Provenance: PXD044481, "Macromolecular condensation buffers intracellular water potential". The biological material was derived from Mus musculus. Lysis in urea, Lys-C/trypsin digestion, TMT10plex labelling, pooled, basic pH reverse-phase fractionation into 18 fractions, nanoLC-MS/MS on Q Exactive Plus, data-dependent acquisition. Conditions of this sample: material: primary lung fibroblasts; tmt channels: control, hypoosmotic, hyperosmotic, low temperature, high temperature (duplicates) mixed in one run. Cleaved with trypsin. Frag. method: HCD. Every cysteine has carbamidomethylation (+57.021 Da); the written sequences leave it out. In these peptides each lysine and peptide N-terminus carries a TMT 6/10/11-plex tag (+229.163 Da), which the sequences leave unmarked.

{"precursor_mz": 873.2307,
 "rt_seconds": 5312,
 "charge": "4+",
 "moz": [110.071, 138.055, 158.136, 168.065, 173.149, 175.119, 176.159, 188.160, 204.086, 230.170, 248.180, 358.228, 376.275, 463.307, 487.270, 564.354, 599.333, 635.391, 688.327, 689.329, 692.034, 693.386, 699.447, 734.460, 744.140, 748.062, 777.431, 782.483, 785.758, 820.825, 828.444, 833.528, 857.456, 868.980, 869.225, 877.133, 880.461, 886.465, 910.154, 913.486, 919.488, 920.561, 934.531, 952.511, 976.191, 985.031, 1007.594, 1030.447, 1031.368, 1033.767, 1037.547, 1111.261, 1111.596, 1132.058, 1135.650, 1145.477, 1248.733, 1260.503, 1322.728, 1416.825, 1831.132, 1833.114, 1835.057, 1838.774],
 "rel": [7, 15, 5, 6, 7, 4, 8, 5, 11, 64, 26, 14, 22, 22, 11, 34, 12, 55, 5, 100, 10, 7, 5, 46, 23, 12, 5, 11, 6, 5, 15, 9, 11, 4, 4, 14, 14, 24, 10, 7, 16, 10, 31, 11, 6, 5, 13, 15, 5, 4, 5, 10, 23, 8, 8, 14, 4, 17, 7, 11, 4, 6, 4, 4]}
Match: QESDPEDDDVKKPALQSSVVATSK - high
PTMs: only the fixed ones
Elemental formula: C139[13C]16H257N33[15N]4O52
Calculated mass: 3488.9021 Da
Share of listed intensity explained: 73%
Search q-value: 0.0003
Source protein: Pinin (Pnn, O35691)
Taxon: Mus musculus
Neutral mass: 3488.894 Da
Order not shown by the fragments: S3-D4, P5-D7, V10-K12, P13-A14
Fragment assignments: 230.170 cleaved tag, 358.228 b1, 376.275 y1, 463.307 y2, 487.270 b2, 564.354 y3, 635.391 y4, 689.329 b4, 692.034 b12^3, 734.460 y5, 744.140 y15^3, 748.062 b14^3, 782.483 y16^3, 785.758 b15^3, 820.825 y17^3, 828.444 b16^3, 833.528 y6, 857.456 b17^3, 868.980 precursor-NH3^4, 869.225 precursor-NH3^4 M+1, 886.465 b18^3, 919.488 b19^3, 920.561 y7, 934.531 y20^3, 952.511 b20^3, 976.191 b21^3, 1007.594 y8, 1030.447 b7, 1037.547 b12^2, 1135.650 y9, 1145.477 b8, 1248.733 y10, 1260.503 b9, 1416.825 y12